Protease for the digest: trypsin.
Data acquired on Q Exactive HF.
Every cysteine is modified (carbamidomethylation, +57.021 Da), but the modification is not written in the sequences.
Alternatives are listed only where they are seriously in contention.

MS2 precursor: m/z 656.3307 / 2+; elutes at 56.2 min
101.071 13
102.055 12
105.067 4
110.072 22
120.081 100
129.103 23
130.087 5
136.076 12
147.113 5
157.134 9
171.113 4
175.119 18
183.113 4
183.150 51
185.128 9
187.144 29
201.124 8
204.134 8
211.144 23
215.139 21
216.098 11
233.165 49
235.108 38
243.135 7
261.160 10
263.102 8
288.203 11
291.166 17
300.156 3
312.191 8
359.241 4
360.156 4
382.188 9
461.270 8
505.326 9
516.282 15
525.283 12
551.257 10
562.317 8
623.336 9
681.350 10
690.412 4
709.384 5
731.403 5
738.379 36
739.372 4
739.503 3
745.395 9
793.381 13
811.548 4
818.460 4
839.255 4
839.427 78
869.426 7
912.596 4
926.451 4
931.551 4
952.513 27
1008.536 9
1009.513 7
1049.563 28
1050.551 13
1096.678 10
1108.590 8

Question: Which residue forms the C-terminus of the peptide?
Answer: The residue is arginine (R).

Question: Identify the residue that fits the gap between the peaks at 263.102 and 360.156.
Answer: A difference of 97.054 is observed; it matches proline (P), residue mass 97.053.

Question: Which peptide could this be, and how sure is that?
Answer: DFPLTGYTELR (prob. 99%)

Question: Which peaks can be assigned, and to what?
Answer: imm E at 102.055; imm F at 120.081; imm Y at 136.076; y1 at 175.119; internal PL-CO at 183.150; internal LT-CO at 187.144; internal PL at 211.144; internal LT at 215.139; a2 at 235.108; internal EL at 243.135; b2 at 263.102; y2 at 288.203; internal PLT at 312.191; b3 at 360.156; y9-H2O++ at 516.282; y9++ at 525.283; y5 at 681.350; y6 at 738.379; y7 at 839.427; y8 at 952.513; y9 at 1049.563
Probably co-isolated: FLSQPFHVAEVFTGISGK/3 at m/z 655.35, with y1 at 147.113; y2 at 204.134; b2 at 261.160; y3 at 291.166; y5 at 461.270; y6 at 562.317; y7 at 709.384; y10 at 1008.536